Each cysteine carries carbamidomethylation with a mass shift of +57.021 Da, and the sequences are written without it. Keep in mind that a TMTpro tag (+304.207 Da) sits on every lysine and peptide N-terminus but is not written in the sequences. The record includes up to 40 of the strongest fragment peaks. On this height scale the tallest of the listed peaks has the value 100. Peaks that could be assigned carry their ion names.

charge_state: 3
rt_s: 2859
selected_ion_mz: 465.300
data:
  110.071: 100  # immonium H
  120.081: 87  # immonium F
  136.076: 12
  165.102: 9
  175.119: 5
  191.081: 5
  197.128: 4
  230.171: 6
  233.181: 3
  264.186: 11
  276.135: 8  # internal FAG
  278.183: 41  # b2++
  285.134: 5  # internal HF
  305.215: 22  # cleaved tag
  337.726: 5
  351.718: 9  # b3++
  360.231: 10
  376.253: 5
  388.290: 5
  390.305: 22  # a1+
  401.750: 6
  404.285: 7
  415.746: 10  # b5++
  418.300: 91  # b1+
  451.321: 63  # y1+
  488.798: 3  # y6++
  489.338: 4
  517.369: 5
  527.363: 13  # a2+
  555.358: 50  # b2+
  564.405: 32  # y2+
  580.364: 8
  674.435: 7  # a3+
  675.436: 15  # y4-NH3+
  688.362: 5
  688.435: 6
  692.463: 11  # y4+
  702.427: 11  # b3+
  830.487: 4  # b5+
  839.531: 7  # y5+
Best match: IHFAGLK
Confidence: 0.95
Other contenders: none in contention
Elemental formula: C54[13C]14H110N12[15N]4O14
Calculated monoisotopic mass: 1392.8739 Da
Explained intensity: 83%
Bond coverage: 5 of 6
Organism: Homo sapiens
Measured neutral mass: 1392.878 Da
Order not fixed by the main ion series: A4-G5

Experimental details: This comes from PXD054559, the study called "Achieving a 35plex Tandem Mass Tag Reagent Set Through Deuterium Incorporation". Sampled organism(s): Homo sapiens. Sample conditions: material: cells. Proteins were subjected to digestion with trypsin. The experiment used HCD for fragmentation.